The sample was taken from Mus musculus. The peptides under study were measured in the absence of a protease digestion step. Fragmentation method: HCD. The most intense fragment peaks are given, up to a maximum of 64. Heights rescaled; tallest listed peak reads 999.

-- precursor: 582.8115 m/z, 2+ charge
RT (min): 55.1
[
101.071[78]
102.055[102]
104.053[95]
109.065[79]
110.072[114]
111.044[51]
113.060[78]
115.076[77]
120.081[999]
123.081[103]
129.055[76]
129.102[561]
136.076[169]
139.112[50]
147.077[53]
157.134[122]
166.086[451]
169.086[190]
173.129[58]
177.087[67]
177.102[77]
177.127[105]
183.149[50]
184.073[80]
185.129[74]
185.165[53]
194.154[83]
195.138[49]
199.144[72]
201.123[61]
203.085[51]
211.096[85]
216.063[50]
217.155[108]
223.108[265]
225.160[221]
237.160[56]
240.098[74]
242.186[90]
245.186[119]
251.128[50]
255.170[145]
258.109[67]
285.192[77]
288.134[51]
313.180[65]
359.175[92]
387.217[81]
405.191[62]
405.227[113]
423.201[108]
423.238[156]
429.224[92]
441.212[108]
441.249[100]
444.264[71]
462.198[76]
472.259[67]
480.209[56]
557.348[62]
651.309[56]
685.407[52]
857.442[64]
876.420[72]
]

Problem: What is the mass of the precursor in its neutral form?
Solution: The neutral mass is 1163.608 Da, from (m/z − 1.00728) × 2.

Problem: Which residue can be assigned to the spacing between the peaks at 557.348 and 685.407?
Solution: Delta = 128.059; match: glutamine (Q) (residue mass 128.059).

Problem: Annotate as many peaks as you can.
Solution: 166.086 y1+, 223.108 y2+, 480.209 y4+, 242.186 b2+, 444.264 b4+, 557.348 b5+, 685.407 b6+, 462.198 y4-H2O+, 225.160 b2-NH3+, 441.249 internal ALQQ, 101.071 Imm-Q, 102.055 Imm-E, 104.053 Imm-M, 120.081 Imm-F

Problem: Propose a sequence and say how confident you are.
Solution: {"IKMALQQEGF": "very high, 99%"}